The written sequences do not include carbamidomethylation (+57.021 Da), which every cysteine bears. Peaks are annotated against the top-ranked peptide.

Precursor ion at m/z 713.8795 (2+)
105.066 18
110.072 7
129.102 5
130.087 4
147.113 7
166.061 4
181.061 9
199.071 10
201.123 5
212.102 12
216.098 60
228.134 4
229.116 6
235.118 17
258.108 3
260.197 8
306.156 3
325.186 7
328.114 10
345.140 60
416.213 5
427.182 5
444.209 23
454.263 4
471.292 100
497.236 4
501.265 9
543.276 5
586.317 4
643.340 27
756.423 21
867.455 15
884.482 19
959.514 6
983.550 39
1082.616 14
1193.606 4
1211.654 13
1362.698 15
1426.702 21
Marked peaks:
147.113	y1
260.197	y2
471.292	y4
586.317	y5
643.340	y6
756.423	y7
884.482	y8
983.550	y9
1082.616	y10
1211.654	y11
216.098	b2
345.140	b3
444.209	b4
543.276	b5
129.102	y1-18
130.087	y1-17
454.263	y4-17
867.455	y8-17
199.071	b2-17
328.114	b3-17
427.182	b4-17
416.213	a4
201.123	int(EV-28)
212.102	int(PN)
228.134	int(VQ)
229.116	int(EV)
258.108	int(QE)
325.186	int(PNI)
Peptide call: SQEVVQLGDPNIK
Assignment confidence: 99%
Next best: n/a
Chemical formula: C61H103N17O22
Theoretical neutral mass: 1425.7464 Da
Precursor error: -1.3 ppm
Explained intensity: 81%
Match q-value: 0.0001
Order not fixed by the main ion series: S1-Q2, P10-N11

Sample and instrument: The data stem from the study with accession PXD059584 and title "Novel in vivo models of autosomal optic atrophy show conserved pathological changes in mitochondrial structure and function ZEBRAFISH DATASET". The sample was sourced from Danio rerio. Sample details: material: larval heads. Proteins were cut into peptides with trypsin. Run on Q Exactive. The peak lists were processed by MaxQuant, which moves fragments of known charge to their 1+ m/z.